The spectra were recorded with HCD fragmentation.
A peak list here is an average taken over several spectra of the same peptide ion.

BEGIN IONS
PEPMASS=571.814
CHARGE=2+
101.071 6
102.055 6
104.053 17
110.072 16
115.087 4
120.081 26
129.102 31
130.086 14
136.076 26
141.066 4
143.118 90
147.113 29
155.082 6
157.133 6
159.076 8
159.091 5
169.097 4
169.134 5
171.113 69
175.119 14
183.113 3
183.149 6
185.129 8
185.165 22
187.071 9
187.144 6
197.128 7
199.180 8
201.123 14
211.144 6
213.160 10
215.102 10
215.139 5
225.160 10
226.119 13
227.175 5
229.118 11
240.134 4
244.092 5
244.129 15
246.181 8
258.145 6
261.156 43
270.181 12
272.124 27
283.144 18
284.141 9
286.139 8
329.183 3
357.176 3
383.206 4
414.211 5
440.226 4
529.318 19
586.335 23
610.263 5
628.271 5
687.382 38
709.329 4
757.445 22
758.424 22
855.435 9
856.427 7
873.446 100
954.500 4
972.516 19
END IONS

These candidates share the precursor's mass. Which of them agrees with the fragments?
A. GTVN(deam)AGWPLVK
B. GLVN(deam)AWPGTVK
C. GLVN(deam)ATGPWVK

C fits best.

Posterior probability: 99%
Annotation: 147.113 is y(1), 246.181 is y(2), 529.318 is y(4), 586.335 is y(5), 687.382 is y(6), 758.424 is y(7), 873.446 is y(8), 972.516 is y(9), 171.113 is b(2), 270.181 is b(3), 129.102 is y(1)-H2O, 130.086 is y(1)-NH3, 855.435 is y(8)-H2O, 856.427 is y(8)-NH3, 954.500 is y(9)-H2O, 143.118 is a(2), 141.066 is internal-TG-H2O, 155.082 is internal-GP, 159.076 is internal-TG, 185.165 is internal-LV-CO, 187.071 is internal-N(deam)A, 213.160 is internal-LV, 215.102 is internal-VN(deam), 284.141 is internal-PW, 286.139 is internal-VN(deam)A, 383.206 is internal-PWV, 440.226 is internal-GPWV, 159.091 is immonium W